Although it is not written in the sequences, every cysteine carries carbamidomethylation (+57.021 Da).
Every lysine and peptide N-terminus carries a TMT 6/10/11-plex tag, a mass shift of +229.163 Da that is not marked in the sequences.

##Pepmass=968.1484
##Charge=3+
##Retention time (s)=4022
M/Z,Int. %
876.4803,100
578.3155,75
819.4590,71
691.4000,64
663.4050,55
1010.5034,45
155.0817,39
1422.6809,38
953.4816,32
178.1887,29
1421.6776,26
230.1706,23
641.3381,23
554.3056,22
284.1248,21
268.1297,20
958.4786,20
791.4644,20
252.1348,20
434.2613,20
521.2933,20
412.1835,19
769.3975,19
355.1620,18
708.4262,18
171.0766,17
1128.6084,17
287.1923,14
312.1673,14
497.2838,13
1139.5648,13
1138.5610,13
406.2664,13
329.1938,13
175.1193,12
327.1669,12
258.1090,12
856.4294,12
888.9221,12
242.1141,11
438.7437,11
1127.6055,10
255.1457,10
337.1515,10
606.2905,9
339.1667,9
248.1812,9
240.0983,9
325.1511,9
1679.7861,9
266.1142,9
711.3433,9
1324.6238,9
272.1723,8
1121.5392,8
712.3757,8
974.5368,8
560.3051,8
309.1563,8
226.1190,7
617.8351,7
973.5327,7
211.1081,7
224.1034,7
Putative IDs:
  GFSGLQGPPGPP[Oxidation]GSPGEQGPSGASGPAGPR	65%
  none of these	35%
Neutral mass: 2901.423 Da
Assigned peaks: 175.12 (y1), 272.17 (y2), 329.19 (y3), 497.28 (y5), 554.31 (y6), 641.34 (y7), 712.38 (y8), 769.40 (y9), 856.43 (y10), 953.48 (y11), 1010.50 (y12), 1138.56 (y13), 1324.62 (y15), 1421.68 (y16), 711.34 (y16++), 287.19 (b1), 434.26 (b2), 521.29 (b3), 578.32 (b4), 691.40 (b5), 819.46 (b6), 876.48 (b7), 973.53 (b8), 1127.61 (b10), 255.15 (y2-NH3), 312.17 (y3-NH3), 1121.54 (y13-NH3), 560.31 (b4-H2O), 406.27 (a2), 663.41 (a5), 791.46 (a6), 155.08 (internal GP), 171.08 (internal P[Oxidation]G), 211.11 (internal PP[Oxidation]), 224.10 (internal GSP-H2O), 226.12 (internal GPA), 240.10 (internal EQ-H2O), 242.11 (internal GSP), 252.13 (internal GPP), 258.11 (internal EQ), 266.11 (internal PGE-H2O), 268.13 (internal GPP[Oxidation]), 284.12 (internal PGE), 309.16 (internal GPPG), 325.15 (internal GPP[Oxidation]G), 355.16 (internal PP[Oxidation]GS), 412.18 (internal PGEQ), 230.17 (tag ion), 974.54 (b8 isotope), 1139.56 (y13 isotope), 1422.68 (y16 isotope)

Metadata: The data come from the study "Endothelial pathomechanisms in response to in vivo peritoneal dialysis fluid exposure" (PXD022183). The sample was prepared from Homo sapiens. Protease for the digest: trypsin. Instrument and fragmentation method: Q Exactive, HCD.